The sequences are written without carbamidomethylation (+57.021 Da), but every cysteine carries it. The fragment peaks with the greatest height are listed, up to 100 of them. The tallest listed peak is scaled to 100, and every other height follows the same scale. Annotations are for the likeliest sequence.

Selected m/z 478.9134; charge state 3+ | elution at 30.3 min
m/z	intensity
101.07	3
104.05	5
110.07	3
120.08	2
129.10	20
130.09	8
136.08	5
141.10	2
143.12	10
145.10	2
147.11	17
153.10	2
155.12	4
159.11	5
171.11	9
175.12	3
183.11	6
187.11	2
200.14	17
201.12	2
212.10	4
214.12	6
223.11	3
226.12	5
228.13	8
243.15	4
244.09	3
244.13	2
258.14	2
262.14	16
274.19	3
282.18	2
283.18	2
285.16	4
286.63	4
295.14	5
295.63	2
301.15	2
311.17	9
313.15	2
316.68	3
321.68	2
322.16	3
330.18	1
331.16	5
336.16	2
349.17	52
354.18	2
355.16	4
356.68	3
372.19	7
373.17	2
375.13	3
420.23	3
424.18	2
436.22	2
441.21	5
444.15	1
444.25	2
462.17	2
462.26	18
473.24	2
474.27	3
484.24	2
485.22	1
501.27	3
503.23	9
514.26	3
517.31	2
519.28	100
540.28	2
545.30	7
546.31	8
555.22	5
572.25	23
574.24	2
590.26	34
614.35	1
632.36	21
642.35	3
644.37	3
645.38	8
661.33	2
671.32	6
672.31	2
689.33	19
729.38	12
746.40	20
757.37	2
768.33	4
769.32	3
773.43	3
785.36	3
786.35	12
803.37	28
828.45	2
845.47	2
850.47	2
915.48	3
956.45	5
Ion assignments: 104.05 imm(M), 129.10 y1-H2O, 130.09 y1-NH3, 143.12 int. IG-CO, 147.11 y1, 159.11 int. SV-CO, 171.11 int. IG, 183.11 int. IS-H2O, 187.11 int. SV, 200.14 int. NI-CO, 201.12 int. IS, 214.12 int. VN, 226.12 b2-NH3, 228.13 int. NI, 243.15 b2, 244.09 int. NE, 244.13 y2-H2O, 258.14 int. GIS, 262.14 y2, 285.16 int. NIG, 286.63 b5-H2O²⁺, 295.63 b5²⁺, 301.15 int. SVN, 316.68 y6²⁺, 331.16 y3-H2O, 336.16 b6-H2O²⁺, 349.17 y3, 354.18 b3-H2O, 355.16 b3-NH3, 372.19 b3, 373.17 int. GISD, 375.13 int. NEM, 444.25 y4-H2O, 462.17 int. NEMS, 462.26 y4, 473.24 prec-NH3³⁺, 485.22 b4-H2O, 501.27 y5-H2O, 503.23 b4, 519.28 y5, 572.25 b5-H2O, 590.26 b5, 614.35 y6-H2O, 632.36 y6, 661.33 a6, 671.32 b6-H2O, 689.33 b6, 729.38 y7-NH3, 746.40 y7, 785.36 b7-H2O, 786.35 b7-NH3, 803.37 b7, 828.45 y8-NH3, 845.47 y8, 915.48 y9-NH3, 956.45 b9-NH3
Suggested sequence: KNEMSVNIGISDK
Match confidence: high, 99%
Runners-up: none
Calculated mass: 1433.7184 Da
Explained intensity: 80%
Cleavages seen: 11 of 12
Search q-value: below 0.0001
From protein: DNA starvation/stationary phase protection protein (H16_A3108, Q0K738)
Location: 4-16
Protein's organism: Cupriavidus necator
Neutral mass: 1433.718 Da

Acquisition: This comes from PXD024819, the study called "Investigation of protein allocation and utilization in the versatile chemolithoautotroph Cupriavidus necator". Source species: Cupriavidus necator H16. The sample: strain: H16 (DSM 428); genome: GCA_000009285.2; material: whole cells; setting: chemostat steady state; medium: minimal medium, ammonium limitation (fructose carbon source); dilution rate: 0.20 per hour. The protease used was trypsin. Fragmentation by HCD; spectra measured on Q Exactive HF.